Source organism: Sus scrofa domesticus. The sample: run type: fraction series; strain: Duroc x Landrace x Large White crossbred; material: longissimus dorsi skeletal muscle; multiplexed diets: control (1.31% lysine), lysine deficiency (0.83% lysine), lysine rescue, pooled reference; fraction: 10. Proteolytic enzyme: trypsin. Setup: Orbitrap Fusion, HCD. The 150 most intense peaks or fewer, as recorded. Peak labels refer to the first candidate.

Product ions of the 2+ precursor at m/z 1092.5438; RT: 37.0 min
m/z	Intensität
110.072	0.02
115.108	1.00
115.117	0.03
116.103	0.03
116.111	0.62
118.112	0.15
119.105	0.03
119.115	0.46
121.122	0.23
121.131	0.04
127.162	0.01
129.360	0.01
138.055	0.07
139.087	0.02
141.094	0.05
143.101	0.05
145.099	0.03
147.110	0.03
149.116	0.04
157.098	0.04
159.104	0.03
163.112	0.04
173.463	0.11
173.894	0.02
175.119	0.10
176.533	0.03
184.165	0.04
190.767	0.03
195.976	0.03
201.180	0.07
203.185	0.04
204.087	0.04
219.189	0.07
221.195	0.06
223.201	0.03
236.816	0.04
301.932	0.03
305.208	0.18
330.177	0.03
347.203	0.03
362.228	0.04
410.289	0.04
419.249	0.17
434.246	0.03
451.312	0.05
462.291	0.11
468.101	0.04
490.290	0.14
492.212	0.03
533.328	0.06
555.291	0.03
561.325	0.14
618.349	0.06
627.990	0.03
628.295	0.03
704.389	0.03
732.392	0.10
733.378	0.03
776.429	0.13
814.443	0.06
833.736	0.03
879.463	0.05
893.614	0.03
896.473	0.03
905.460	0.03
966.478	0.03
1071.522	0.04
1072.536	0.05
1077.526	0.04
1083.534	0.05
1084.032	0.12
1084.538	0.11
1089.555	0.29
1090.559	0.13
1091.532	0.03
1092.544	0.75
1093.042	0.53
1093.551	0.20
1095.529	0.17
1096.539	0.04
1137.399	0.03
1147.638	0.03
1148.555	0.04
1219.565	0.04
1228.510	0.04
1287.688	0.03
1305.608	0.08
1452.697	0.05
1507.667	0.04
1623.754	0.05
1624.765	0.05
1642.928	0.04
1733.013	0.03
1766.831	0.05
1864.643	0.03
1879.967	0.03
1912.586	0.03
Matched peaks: 175.119 is y1 +R | 347.203 is y3 +TA | 776.429 is y8 | 905.460 is y9 +E | 1089.555 is y11 +PS | 1305.608 is y13 +SE | 1452.697 is y14 +F | 1623.754 is y16 +GN | 419.249 is b1 +[iTRAQ8plex]-N | 490.290 is b2 +A | 561.325 is b3 +A | 618.349 is b4 +G | 732.392 is b5 +N | 879.463 is b6 +F | 966.478 is b7 +S | 1095.529 is b8 +E | 330.177 is y3-17 | 1071.522 is y11-18 | 1072.536 is y11-17 | 1077.526 is b8-18 | 462.291 is a2 | 533.328 is a3 | 1083.534 is precursor-18^2+ | 1084.032 is precursor-17^2+ | 1092.544 is precursor^2+ | 115.108 is tag reporter | 115.117 is tag reporter | 116.103 is tag reporter | 116.111 is tag reporter | 118.112 is tag reporter | 119.105 is tag reporter | 119.115 is tag reporter | 121.122 is tag reporter | 1084.538 is precursor-17^2+ 13C | 1090.559 is y11 13C | 1093.042 is precursor^2+ 13C | 1093.551 is precursor^2+ 13C2 | 1096.539 is b8 13C | 1624.765 is y16 13C
Hits:
1) [iTRAQ8plex]-NAAGNFSEPSESTGAITAR: 0.99
Mods: an iTRAQ 8-plex tag on the N-terminus; Theoretical neutral mass: 2183.0761 Da; Bond coverage: 12 of 18